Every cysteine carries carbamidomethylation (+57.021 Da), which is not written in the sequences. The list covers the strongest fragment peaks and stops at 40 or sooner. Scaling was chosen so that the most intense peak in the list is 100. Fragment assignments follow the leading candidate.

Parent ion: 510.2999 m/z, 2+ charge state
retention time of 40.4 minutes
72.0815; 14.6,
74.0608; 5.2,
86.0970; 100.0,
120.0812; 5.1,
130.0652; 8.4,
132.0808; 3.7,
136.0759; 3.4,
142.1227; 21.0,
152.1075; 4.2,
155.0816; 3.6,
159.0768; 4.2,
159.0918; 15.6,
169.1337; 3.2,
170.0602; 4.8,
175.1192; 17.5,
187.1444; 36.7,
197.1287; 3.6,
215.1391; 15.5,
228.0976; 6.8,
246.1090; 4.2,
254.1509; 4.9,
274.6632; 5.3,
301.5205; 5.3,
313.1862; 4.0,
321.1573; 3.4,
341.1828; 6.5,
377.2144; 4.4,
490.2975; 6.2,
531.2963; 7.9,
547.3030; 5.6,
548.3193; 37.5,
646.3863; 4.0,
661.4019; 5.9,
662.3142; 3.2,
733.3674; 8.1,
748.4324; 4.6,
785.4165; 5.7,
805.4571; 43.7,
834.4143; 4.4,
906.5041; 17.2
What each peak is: 175.1192 -> y1+ +R | 548.3193 -> y4+ +PLY | 274.6632 -> y4++ | 661.4019 -> y5+ +L | 748.4324 -> y6+ +S | 805.4571 -> y7+ +G | 906.5041 -> y8+ +T | 215.1391 -> b2+ +IT | 321.1573 -> y2-NH3+ | 531.2963 -> y4-NH3+ | 197.1287 -> b2-H2O+ | 254.1509 -> b3-H2O+ | 341.1828 -> b4-H2O+ | 187.1444 -> a2+ | 159.0768 -> internal-TG | 228.0976 -> internal-TGS-H2O | 246.1090 -> internal-TGS | 74.0608 -> immonium T | 86.0970 -> immonium L/I | 136.0759 -> immonium Y
Assignment: ITGSLPLYR [confident, 99%]
Formula: C47H78N12O13; Explained intensity: 71%; Bonds covered: 6 of 8; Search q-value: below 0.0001; Residues the ladder does not order: P6-Y8

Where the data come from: The sample was taken from Streptomyces peucetius subsp. caesius. Cleaved with trypsin. Fragmentation: HCD; instrument: Q Exactive HF.